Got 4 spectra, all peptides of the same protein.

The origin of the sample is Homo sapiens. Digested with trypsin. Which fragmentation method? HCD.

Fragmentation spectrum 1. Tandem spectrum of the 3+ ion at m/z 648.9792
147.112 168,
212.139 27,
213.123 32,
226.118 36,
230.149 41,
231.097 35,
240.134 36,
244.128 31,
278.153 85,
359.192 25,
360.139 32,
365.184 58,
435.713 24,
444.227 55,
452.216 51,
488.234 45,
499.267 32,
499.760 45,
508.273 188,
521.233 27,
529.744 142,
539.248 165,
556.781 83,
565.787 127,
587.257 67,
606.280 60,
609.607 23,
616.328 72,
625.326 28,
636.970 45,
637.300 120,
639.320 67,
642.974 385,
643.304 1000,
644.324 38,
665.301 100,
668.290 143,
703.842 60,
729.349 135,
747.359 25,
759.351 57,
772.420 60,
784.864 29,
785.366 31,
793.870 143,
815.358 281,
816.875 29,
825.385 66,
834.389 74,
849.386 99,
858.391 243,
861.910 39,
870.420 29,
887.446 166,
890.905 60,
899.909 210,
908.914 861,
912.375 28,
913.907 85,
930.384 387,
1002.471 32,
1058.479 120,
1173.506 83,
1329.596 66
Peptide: KTEEKGVDKDFESSSMK (99%)
Peak labels: 147.112 -> y1; 212.139 -> b2-H2O; 213.123 -> b2-NH3; 230.149 -> b2; 231.097 -> int(TE); 244.128 -> int(DK); 278.153 -> y2; 359.192 -> b3; 360.139 -> int(TEE); 365.184 -> y3; 435.713 -> b8-NH3^2; 444.227 -> b8^2; 452.216 -> y4; 488.234 -> b4; 499.267 -> b9-H2O^2; 499.760 -> b9-NH3^2; 508.273 -> b9^2; 521.233 -> y5-H2O; 529.744 -> y9^2; 539.248 -> y5; 556.781 -> b10-H2O^2; 565.787 -> b10^2; 587.257 -> y10^2; 606.280 -> y16^3; 616.328 -> b5; 639.320 -> b11^2; 642.974 -> precursor-H2O^3; 643.304 -> precursor-NH3^3; 665.301 -> y12^2; 668.290 -> y6; 703.842 -> b12^2; 729.349 -> y13^2; 747.359 -> b13^2; 772.420 -> b7; 784.864 -> y14-H2O^2; 785.366 -> y14-H2O^2 isotope; 793.870 -> y14^2; 815.358 -> y7; 825.385 -> b15-H2O^2; 834.389 -> b15^2; 849.386 -> y15-H2O^2; 858.391 -> y15^2; 870.420 -> b8-NH3; 887.446 -> b8; 890.905 -> b16-H2O^2; 899.909 -> b16^2; 908.914 -> y16^2; 912.375 -> y8-H2O; 930.384 -> y8; 1058.479 -> y9; 1173.506 -> y10; 1329.596 -> y12

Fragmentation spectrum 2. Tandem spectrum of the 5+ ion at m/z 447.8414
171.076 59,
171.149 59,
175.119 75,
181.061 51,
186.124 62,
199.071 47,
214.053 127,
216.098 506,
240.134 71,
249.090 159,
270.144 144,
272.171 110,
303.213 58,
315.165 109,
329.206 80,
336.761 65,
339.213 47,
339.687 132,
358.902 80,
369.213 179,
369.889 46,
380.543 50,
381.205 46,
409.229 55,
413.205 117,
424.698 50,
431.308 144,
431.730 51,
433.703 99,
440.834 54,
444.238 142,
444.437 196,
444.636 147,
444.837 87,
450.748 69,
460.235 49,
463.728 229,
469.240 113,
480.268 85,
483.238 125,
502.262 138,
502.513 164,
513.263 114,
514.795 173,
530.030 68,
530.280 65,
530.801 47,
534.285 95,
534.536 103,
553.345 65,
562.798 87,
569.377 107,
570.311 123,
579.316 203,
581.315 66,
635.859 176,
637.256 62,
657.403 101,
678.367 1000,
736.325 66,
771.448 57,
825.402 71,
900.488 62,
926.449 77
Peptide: TKDRDYSVLEKENPEKRK (99%)
Peak labels: 303.213 -> y2; 329.206 -> y5^2; 424.698 -> b7-H2O^2; 431.308 -> y3; 433.703 -> b7^2; 444.238 -> precursor-H2O^5; 444.437 -> precursor-NH3^5; 444.636 -> precursor-NH3^5 isotope; 444.837 -> precursor-NH3^5 2nd isotope; 450.748 -> y7^2; 469.240 -> int(KENP); 483.238 -> b8^2; 514.795 -> y8^2; 570.311 -> y9-H2O^2; 579.316 -> y9^2; 635.859 -> y10^2; 657.403 -> y5; 771.448 -> y6; 900.488 -> y7
Likely interfering peptide: TNVVTM(+15.99)PTAHPR (3+, m/z 447.23): 175.119 -> y1; 216.098 -> b2; 272.171 -> y2; 315.165 -> b3; 409.229 -> y3; 480.268 -> y4; 581.315 -> y5; 678.367 -> y6; 825.402 -> y7; 926.449 -> y8

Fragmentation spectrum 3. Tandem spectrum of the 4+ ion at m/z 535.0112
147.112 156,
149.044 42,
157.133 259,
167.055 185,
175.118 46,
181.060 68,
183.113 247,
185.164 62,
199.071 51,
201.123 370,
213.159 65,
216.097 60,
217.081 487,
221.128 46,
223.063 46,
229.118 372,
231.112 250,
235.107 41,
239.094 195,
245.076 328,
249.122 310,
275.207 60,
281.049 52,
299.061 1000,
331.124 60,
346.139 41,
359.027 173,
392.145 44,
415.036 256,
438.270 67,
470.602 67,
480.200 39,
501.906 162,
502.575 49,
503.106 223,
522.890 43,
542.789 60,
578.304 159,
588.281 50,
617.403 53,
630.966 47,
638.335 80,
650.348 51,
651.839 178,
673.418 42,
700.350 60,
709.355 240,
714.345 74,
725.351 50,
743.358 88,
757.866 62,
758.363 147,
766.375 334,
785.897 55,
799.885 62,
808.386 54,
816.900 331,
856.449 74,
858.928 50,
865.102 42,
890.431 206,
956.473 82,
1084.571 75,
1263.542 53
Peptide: LDEFTNDFAKELM(+15.99)EYKK (99%)
Peak labels: 147.112 -> y1; 201.123 -> a2; 229.118 -> b2; 275.207 -> y2; 331.124 -> int(TND); 392.145 -> int(DEF); 438.270 -> y3; 542.789 -> y8^2; 578.304 -> y9^2; 650.348 -> y5-CH4SO; 651.839 -> y10^2; 700.350 -> y11-H2O^2; 709.355 -> y11^2; 714.345 -> y5; 757.866 -> y12-NH3^2; 766.375 -> y12^2; 808.386 -> y13-NH3^2; 816.900 -> y13^2; 890.431 -> y14^2; 956.473 -> y7; 1084.571 -> y8

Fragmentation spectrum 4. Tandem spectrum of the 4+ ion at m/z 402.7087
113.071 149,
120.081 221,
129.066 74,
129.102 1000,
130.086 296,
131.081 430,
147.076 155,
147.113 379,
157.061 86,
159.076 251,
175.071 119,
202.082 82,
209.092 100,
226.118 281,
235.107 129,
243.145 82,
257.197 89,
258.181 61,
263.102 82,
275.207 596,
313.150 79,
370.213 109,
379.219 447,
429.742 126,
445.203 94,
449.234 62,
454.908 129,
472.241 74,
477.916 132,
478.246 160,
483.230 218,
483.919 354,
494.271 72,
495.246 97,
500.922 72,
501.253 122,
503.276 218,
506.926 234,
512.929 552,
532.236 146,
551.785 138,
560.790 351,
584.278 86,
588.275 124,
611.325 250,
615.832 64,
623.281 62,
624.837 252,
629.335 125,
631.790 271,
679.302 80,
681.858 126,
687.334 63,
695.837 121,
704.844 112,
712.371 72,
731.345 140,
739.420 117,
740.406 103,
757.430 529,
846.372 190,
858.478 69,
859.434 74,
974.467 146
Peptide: ASSNKDFTPNRDKK (99%)
Peak labels: 120.081 -> imm. F; 129.102 -> y1-H2O; 130.086 -> y1-NH3; 131.081 -> a2; 147.076 -> int(SS-CO); 147.113 -> y1; 157.061 -> int(SS-H2O); 159.076 -> b2; 175.071 -> int(SS); 202.082 -> int(SN); 235.107 -> int(DF-CO); 243.145 -> int(NK); 257.197 -> y2-H2O; 258.181 -> y2-NH3; 263.102 -> int(DF); 275.207 -> y2; 313.150 -> int(TPN); 370.213 -> y6-H2O^2; 379.219 -> y6^2; 429.742 -> y7^2; 445.203 -> int(SNKD); 454.908 -> y11^3; 483.230 -> int(PNRD); 483.919 -> y12^3; 494.271 -> y8-H2O^2; 503.276 -> y8^2; 512.929 -> y13^3; 551.785 -> y9-H2O^2; 560.790 -> y9^2; 611.325 -> int(PNRDK); 615.832 -> y10-H2O^2; 624.837 -> y10^2; 681.858 -> y11^2; 739.420 -> y6-H2O; 740.406 -> y6-NH3; 757.430 -> y6; 858.478 -> y7

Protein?
E3 ubiquitin-protein ligase RBBP6 (RBBP6, Q7Z6E9).